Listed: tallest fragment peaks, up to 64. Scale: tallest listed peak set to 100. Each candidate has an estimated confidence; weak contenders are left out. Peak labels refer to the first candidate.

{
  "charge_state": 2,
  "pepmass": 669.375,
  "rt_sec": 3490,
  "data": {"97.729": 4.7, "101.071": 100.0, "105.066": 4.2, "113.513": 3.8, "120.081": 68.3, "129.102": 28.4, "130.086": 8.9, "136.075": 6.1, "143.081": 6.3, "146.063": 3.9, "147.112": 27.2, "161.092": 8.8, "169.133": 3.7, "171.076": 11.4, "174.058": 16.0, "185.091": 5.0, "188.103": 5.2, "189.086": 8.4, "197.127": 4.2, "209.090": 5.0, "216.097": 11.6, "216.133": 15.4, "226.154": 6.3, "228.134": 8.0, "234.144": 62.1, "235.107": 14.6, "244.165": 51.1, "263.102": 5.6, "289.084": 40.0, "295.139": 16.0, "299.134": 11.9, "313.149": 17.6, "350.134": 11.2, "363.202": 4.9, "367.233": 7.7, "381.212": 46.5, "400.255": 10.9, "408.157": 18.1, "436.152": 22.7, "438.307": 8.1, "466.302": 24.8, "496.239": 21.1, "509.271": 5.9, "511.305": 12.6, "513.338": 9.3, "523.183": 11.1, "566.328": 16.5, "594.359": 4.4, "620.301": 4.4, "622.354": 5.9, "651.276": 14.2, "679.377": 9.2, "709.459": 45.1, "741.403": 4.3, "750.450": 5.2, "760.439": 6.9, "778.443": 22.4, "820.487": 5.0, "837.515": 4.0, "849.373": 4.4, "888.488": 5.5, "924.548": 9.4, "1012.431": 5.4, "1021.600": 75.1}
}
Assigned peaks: 147.112 y1+; 244.165 y2+; 400.255 y4+; 513.338 y5+; 709.459 y7+; 837.515 y8+; 924.548 y9+; 1021.600 y10+; 511.305 y10++; 189.086 b2+; 129.102 y1-H2O+; 130.086 y1-NH3+; 226.154 y2-H2O+; 820.487 y8-NH3+; 566.328 y11-H2O++; 171.076 b2-H2O+; 299.134 b3-H2O+; 161.092 a2+; 295.139 internal SQP-H2O; 313.149 internal SQP; 367.233 internal PVLG; 466.302 internal PVLGV; 509.271 internal PSQPV; 622.354 internal PSQPVL; 101.071 imm. Q
Call: TSQPSQPVLGVPK
Match probability: 99%
Modified residues: none
Matched intensity: 50%
Cleavages seen: 9 of 12
Source protein: Microtubule-associated protein 6 (Map6, Q7TSJ2)
Protein's organism: Mus musculus
Observed mass: 1336.735 Da
Specificity: one end was not made by the enzyme
Residues the ladder does not order: T1-S2, P7-V8, G10-V11

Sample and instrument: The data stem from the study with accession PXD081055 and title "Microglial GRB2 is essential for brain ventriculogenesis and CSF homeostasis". The material is from Mus musculus. Conditions of this sample: material: whole brain; genotype: wild type (Grb2 fl/fl control). Digest: trypsin. These are HCD spectra acquired on Q Exactive Plus.